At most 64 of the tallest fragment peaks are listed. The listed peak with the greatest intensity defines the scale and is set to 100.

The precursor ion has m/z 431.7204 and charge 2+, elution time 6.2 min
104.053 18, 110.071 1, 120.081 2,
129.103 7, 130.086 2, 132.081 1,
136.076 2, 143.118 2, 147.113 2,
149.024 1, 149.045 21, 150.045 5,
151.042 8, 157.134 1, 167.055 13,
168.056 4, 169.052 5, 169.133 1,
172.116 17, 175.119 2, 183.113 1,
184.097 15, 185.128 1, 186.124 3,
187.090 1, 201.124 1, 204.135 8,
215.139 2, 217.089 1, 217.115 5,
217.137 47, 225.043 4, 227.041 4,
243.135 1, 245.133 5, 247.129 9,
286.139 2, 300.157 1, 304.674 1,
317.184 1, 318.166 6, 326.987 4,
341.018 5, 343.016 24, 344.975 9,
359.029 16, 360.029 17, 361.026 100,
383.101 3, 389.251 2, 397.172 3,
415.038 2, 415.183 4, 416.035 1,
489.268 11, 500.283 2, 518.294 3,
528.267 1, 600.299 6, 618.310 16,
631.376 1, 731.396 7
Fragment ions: 147.113 y1 +K; 204.135 y2 +G; 489.268 y4 +GK(+100.02); 618.310 y5 +E; 731.396 y6 +L; 245.133 b2 +ML; 129.103 y1-18; 130.086 y1-17; 186.124 y2-18; 600.299 y5-18; 217.137 a2; 300.157 int LEG; 397.172 int EGK(+100.02)-18; 415.183 int EGK(+100.02); 528.267 int LEGK(+100.02); 104.053 M immonium
Top hit: MLEGK(+100.02)GK
Assignment confidence: 99%
Modifications: succinylation on K5; Theoretical neutral mass: 861.4266 Da; Precursor error: -0.4 ppm; Backbone bonds with an ion: 5 of 6; Observed mass: 861.426 Da; Stretches of unproven order: G4-K5

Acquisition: Sample source (organism): Mus musculus. Conditions of this sample: strain: C57BL/6; material: brain tissue; treatment: sham (saline injection); time: 3 days after surgery; extract: succinyllysine-enriched peptides. Enzymatic digestion was performed using trypsin. Instrument and fragmentation method: Q Exactive HF, HCD.